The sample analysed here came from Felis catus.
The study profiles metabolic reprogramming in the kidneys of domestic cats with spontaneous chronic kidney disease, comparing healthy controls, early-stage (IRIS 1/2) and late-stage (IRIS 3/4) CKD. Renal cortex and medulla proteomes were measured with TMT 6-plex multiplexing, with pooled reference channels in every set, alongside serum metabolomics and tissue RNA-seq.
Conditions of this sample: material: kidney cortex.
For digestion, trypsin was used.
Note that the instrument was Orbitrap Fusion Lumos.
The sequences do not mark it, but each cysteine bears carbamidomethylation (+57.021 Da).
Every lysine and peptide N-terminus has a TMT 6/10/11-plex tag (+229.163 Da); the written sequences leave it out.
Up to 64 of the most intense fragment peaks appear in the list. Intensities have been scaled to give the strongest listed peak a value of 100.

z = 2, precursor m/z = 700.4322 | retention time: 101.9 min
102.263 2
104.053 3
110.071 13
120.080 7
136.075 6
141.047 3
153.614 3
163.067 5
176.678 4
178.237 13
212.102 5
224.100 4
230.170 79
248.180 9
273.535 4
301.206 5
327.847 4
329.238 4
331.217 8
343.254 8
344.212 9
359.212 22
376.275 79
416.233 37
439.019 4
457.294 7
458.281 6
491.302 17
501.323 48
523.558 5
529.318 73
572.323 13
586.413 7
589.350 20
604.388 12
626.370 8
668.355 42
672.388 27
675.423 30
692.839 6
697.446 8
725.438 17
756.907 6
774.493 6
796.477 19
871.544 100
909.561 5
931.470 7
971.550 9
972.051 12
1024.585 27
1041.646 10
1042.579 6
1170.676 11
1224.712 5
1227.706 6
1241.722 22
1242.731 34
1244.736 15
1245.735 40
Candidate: EGLPVALDK (almost certain)
Modified residues: only the fixed ones
Elemental formula: C58[13C]8H112N12[15N]2O18
Calculated mass: 1398.8488 Da
Bonds covered: 8 of 8
From protein: RNA transcription, translation and transport factor protein (RTRAF, A0ABI7WF55)
Residues whose order the peaks leave open: none
Annotated peaks: 376.275 y1; 491.302 y2; 604.388 y3; 675.423 y4; 774.493 y5; 871.544 y6; 1041.646 y8; 359.212 b1; 416.233 b2; 529.318 b3; 626.370 b4; 725.438 b5; 796.477 b6; 909.561 b7; 1024.585 b8; 331.217 a1; 501.323 a3; 697.446 a5; 230.170 intact tag